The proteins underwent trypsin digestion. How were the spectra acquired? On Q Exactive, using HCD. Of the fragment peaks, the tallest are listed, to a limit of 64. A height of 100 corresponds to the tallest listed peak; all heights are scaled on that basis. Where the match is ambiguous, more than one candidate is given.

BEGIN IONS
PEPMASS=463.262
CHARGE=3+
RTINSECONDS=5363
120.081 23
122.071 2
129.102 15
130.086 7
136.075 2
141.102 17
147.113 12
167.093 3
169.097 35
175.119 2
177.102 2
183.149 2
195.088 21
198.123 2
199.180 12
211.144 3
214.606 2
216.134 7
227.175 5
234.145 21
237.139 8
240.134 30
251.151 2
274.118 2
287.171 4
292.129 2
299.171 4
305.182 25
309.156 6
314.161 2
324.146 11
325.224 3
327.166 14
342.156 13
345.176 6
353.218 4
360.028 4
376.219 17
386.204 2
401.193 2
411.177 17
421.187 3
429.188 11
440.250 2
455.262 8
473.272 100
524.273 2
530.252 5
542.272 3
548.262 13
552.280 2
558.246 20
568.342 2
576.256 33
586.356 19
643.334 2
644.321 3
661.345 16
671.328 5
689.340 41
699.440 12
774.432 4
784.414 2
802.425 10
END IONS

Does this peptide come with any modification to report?
Modifications to report: none.

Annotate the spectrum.
147.113 [y1]; 234.145 [y2]; 305.182 [y3]; 376.219 [y4]; 473.272 [y5]; 237.139 [y5^2]; 586.356 [y6]; 699.440 [y7]; 195.088 [b2]; 342.156 [b3]; 429.188 [b4]; 576.256 [b5]; 689.340 [b6]; 345.176 [b6^2]; 802.425 [b7]; 129.102 [y1-H2O]; 130.086 [y1-NH3]; 216.134 [y2-H2O]; 287.171 [y3-H2O]; 455.262 [y5-H2O]; 568.342 [y6-H2O]; 324.146 [b3-H2O]; 411.177 [b4-H2O]; 558.246 [b5-H2O]; 671.328 [b6-H2O]; 784.414 [b7-H2O]; 167.093 [a2]; 314.161 [a3]; 401.193 [a4]; 548.262 [a5]; 661.345 [a6]; 774.432 [a7]; 141.102 [PA-CO internal]; 169.097 [PA internal]; 183.149 [LP-CO internal]; 199.180 [II-CO internal]; 211.144 [LP internal]; 227.175 [II internal]; 240.134 [PAA internal]; 274.118 [GFS-H2O internal]; 292.129 [GFS internal]; 327.166 [PAAS internal]; 353.218 [LPAA internal]; 120.081 [imm F]

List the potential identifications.
HGFSFIILPAASK
Assignment confidence: 99%

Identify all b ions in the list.
b2, b3, b4, b5, b6 and b7.

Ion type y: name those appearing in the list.
y1, y2, y3, y4, y5, y6 and y7.